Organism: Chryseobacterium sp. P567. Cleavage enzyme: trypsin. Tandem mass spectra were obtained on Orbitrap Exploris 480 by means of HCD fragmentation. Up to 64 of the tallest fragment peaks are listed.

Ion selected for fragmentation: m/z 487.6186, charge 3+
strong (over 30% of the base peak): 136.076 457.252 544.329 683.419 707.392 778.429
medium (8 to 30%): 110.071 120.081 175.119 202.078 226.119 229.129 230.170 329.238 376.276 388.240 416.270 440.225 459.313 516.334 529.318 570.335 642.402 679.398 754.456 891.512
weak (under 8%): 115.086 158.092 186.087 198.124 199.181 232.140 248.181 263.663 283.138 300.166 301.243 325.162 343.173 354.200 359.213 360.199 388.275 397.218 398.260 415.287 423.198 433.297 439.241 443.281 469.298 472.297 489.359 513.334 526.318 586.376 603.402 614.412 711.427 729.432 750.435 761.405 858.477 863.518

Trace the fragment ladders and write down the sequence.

Given a precursor m/z of 487.6186 and a charge of 3+, the neutral mass equals 1459.834 Da.

y ladder, starting at 19.018 for water plus a proton, read from the C-terminus:
y1 175.119: +156.101 = R
y2 232.140: +57.021 = G
y3 360.199: +128.059 = Q
y4 457.252: +97.053 = P
y5 570.335: +113.083 = L/I
y6 683.419: +113.084 = L/I
y7 754.456: +71.037 = A
Step from the last y ion to MH+: 706.39 = a gap, left open

Beginning at a proton (1.007), read the b ions from the N-terminus:
b1 329.238: +328.231 = V with the terminal +229.16
b2 416.270: +87.032 = S
b3 544.329: +128.059 = Q
b4 707.392: +163.063 = Y
b5 778.429: +71.037 = A
b6 891.512: +113.083 = L/I

The peptide in the match is (+229.16)-VSQYALLPQGR, at 1459.835 Da by calculation. The masses do not tell L from I, so that choice is not read from the ladders.

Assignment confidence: secure, 99%
Assigned peaks:
136.076 → imm. Y
158.092 → y1-NH3
175.119 → y1
186.087 → internal QG
198.124 → internal PQ-CO
226.119 → internal PQ
229.129 → y4++
230.170 → intact tag
232.140 → y2
283.138 → internal PQG
301.243 → a1
329.238 → b1
343.173 → y3-NH3
360.199 → y3
388.275 → a2
398.260 → b2-H2O
416.270 → b2
439.241 → y4-H2O
440.225 → y4-NH3
457.252 → y4
516.334 → a3
526.318 → b3-H2O
544.329 → b3
570.335 → y5
679.398 → a4
683.419 → y6
707.392 → b4
750.435 → a5
754.456 → y7
761.405 → b5-NH3
778.429 → b5
863.518 → a6
891.512 → b6